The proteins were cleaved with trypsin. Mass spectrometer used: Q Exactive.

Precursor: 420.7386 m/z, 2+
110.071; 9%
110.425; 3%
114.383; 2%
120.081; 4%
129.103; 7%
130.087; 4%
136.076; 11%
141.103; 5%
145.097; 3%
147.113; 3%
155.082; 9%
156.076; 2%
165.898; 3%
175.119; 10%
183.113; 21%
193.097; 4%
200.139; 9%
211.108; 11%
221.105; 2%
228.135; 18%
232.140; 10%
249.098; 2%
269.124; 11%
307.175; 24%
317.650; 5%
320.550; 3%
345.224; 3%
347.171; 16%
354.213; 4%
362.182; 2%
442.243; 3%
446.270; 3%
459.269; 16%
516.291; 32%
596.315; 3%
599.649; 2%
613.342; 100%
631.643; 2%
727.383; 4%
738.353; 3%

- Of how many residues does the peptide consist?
  It contains 8 residues.

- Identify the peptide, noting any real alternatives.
  INPGNIGR
Match confidence: firm
Lower-ranked matches: n/a

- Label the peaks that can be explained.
  * 155.082 = int(PG)
* 175.119 = y1
* 200.139 = a2
* 211.108 = b2-NH3
* 228.135 = b2
* 232.140 = y2
* 269.124 = int(NPG)
* 307.175 = y6++
* 345.224 = y3
* 442.243 = y4-NH3
* 459.269 = y4
* 516.291 = y5
* 596.315 = y6-NH3
* 613.342 = y6
* 727.383 = y7

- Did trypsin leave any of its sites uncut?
  No missed cleavages.

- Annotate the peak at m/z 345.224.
  The ion observed at m/z 345.224 is y3. It represents the last 3 residues (IGR), charge 1+.